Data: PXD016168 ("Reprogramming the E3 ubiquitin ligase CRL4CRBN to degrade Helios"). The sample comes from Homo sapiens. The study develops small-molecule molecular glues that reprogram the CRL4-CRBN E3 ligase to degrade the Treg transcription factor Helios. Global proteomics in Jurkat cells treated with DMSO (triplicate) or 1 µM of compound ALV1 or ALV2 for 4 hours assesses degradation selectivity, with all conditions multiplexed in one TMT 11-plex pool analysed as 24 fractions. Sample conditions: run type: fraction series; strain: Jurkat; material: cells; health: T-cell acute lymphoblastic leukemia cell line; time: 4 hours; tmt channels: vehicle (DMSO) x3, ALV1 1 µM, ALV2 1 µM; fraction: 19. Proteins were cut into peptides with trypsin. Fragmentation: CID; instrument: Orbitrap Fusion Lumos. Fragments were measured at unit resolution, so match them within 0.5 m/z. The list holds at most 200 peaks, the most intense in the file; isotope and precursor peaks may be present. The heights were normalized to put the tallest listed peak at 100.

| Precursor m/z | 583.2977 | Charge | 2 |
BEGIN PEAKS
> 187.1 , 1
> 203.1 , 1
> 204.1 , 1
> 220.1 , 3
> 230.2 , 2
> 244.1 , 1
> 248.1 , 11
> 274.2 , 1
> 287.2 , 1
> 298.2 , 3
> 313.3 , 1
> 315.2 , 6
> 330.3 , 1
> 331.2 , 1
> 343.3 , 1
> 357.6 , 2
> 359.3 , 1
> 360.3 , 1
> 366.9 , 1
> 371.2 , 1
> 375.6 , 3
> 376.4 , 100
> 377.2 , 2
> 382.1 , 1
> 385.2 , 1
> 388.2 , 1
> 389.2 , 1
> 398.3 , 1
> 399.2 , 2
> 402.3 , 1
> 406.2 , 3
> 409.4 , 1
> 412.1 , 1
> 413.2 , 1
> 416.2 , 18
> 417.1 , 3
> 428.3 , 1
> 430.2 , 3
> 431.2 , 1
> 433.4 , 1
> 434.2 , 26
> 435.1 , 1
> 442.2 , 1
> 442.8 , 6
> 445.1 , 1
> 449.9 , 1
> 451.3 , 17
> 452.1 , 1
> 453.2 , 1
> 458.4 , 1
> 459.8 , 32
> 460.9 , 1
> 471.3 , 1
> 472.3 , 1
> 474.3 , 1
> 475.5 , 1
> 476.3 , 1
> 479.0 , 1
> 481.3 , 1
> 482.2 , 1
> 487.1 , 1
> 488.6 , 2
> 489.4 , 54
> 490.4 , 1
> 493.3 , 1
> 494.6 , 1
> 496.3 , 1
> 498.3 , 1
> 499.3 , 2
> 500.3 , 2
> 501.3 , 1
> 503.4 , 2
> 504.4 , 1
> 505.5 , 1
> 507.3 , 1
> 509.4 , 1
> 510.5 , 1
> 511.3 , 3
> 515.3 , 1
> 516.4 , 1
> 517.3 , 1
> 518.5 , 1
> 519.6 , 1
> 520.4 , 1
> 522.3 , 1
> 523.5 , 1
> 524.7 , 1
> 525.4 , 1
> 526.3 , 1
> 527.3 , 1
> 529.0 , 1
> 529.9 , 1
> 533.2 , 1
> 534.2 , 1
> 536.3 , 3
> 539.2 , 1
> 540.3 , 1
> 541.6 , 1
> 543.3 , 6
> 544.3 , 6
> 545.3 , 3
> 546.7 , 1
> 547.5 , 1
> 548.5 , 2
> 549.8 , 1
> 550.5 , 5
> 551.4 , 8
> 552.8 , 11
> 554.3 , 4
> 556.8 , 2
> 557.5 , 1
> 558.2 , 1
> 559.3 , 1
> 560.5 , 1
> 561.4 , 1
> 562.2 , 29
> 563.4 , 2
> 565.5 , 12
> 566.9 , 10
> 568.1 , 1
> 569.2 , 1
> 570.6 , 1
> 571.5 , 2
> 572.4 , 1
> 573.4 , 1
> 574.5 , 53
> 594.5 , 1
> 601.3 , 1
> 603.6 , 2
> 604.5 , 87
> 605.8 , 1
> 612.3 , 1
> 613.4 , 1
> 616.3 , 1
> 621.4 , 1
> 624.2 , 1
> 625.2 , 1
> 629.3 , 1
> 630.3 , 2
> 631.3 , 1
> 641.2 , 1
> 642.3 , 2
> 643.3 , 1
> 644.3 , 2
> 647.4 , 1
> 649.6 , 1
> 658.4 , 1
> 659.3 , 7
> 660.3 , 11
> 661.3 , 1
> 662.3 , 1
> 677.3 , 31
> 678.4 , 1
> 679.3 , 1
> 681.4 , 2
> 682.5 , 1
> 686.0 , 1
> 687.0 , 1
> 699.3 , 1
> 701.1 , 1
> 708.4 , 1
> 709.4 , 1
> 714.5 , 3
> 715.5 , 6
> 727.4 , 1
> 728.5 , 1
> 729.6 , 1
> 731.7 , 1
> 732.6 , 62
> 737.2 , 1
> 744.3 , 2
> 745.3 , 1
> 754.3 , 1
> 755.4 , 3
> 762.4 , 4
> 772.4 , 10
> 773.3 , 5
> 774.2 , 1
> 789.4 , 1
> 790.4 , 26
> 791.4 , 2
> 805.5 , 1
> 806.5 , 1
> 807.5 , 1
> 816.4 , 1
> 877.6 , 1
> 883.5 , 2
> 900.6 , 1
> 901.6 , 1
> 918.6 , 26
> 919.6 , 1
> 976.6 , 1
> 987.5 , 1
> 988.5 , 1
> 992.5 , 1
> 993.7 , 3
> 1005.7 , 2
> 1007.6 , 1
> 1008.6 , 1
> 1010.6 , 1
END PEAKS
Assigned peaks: y1 +K[TMT6plex] (376.4) | y2 +L (489.4) | y3 +D (604.5) | y4 +Q (732.6) | y5 +W (918.6) | y5²⁺ (459.8) | b2 +C[Carbamidomethyl]S (248.1) | b3 +W (434.2) | b4 +Q (562.2) | b5 +D (677.3) | b6 +L (790.4) | y4-H2O (714.5) | y4-NH3 (715.5) | b3-H2O (416.2) | b5-H2O (659.3) | b5-NH3 (660.3) | b6-H2O (772.4) | a2 (220.1) | a3 (406.2) | a6 (762.4) | p-H2O²⁺ (574.5) | y1 M+1 (377.2) | b3-H2O M+1 (417.1) | b3 M+1 (435.1) | y2 M+1 (490.4) | b4 M+1 (563.4) | b5-NH3 M+1 (661.3) | b5 M+1 (678.4) | b6 M+1 (791.4) | y5 M+1 (919.6)
Proposed peptide: C[Carbamidomethyl]SWQDLK[TMT6plex] (confidence 0.99)
Modified residues: carbamidomethylation on C1 and a TMT 6/10/11-plex tag on K7 | Chemical formula: C48[13C]4H81N12[15N]O15S | Precursor error: +0.7 ppm | Explained intensity: 71% | Stretches of unproven order: C1-S2